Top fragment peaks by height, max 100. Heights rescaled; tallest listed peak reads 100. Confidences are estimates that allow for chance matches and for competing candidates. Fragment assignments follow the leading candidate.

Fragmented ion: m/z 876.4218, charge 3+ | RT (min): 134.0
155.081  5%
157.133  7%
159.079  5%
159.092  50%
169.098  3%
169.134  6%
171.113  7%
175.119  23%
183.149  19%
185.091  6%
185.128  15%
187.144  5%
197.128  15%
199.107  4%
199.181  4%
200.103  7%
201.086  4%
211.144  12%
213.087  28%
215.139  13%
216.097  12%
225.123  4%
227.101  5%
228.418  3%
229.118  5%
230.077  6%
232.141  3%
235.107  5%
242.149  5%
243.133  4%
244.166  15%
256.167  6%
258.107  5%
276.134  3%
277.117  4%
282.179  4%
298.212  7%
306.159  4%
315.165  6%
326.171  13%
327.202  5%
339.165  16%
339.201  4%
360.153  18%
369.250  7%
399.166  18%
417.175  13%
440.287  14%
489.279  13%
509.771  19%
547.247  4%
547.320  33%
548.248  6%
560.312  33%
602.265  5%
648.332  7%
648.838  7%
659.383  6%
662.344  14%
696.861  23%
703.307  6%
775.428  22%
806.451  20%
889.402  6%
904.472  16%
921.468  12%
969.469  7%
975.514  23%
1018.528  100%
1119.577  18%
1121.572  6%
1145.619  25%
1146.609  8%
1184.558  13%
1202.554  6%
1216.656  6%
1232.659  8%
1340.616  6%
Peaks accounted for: 175.119 -> y1 +R, 489.279 -> y4 +SVQ, 560.312 -> y5 +A, 659.383 -> y6 +V, 806.451 -> y7 +F, 921.468 -> y8 +D, 1018.528 -> y9 +P, 509.771 -> y9++, 1119.577 -> y10 +T, 1232.659 -> y11 +L, 417.175 -> b3 +ETW, 213.087 -> b2-H2O, 399.166 -> b3-H2O, 889.402 -> b7-H2O, 315.165 -> internal SVQ, 360.153 -> internal PDF, 159.092 -> imm. W
Call: ETWFETLC[Carbamidomethyl]AQELTPDFVASVQR
Estimated confidence: 90%
Alternative assignments: none close
Modified residues: carbamidomethylation on C8 | Formula: C117H175N29O38S | Mass error: +2.4 ppm | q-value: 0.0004 | Protein: Lipoprotein, putative (SPO1349, Q5LTR4) | Residues: 100-121 | Protein's organism: Ruegeria pomeroyi | Measured neutral mass: 2626.244 Da | Order taken from the database: E1-W3, F4-E11, S19-Q21
Probably co-isolated: ALLAALDGSC[Carbamidomethyl]ETPIAGLAELDGTTLR, charge 3, m/z 876.79; its peaks: 185.128 -> b2, 298.212 -> b3, 369.250 -> b4, 440.287 -> b5, 547.320 -> y5, 662.344 -> y6, 775.428 -> y7, 904.472 -> y8, 975.514 -> y9, 1145.619 -> y11, 1216.656 -> y12

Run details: The study covers Alteromonas macleodii and Ruegeria pomeroyi DSS-3. Conditions of this sample: strain: DSS-3; material: cells; medium: acetate. The proteins were cleaved with trypsin. The mass spectrometer was Orbitrap Fusion.